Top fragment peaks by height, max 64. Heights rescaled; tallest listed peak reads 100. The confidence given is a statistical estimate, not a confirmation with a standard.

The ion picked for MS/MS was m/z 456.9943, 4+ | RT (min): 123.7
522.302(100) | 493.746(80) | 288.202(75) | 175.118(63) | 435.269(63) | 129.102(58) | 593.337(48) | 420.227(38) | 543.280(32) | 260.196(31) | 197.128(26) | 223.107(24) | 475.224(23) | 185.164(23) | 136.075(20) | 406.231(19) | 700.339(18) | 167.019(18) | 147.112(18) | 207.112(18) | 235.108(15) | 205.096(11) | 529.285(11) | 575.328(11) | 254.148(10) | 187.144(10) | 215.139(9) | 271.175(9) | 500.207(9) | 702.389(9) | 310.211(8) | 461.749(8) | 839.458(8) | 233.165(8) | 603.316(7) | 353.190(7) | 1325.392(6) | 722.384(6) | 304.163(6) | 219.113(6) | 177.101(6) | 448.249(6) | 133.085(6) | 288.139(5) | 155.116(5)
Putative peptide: FGVKNGVHM(+15.99)VFASFIR
How sure: 99%
PTMs: oxidation on M9
Explained intensity: 60%
Bond coverage: 12 of 15
Taxon: Saccharomyces cerevisiae
Measured neutral mass: 1823.948 Da
Residues whose order the peaks leave open: F1-G2, K4-G6
Interpreted peaks: 175.118: y1, 177.101: a2, 205.096: b2, 207.112: internal-SF-CO, 219.113: internal-FA, 235.108: internal-SF, 271.175: y2-NH3, 288.202: y2, 304.163: b3, 420.227: b8(2+), 435.269: y3, 493.746: b9(2+), 522.302: y4, 543.280: b10(2+), 575.328: y5-H2O, 593.337: y5, 603.316: b6, 702.389: b7

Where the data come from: The sample originates from Saccharomyces cerevisiae. The sample: material: whole cell lysate, affinity pulldown eluate; medium: YPD; time: mid-exponential phase. The digesting enzyme was trypsin. Note that the instrument was Q Exactive.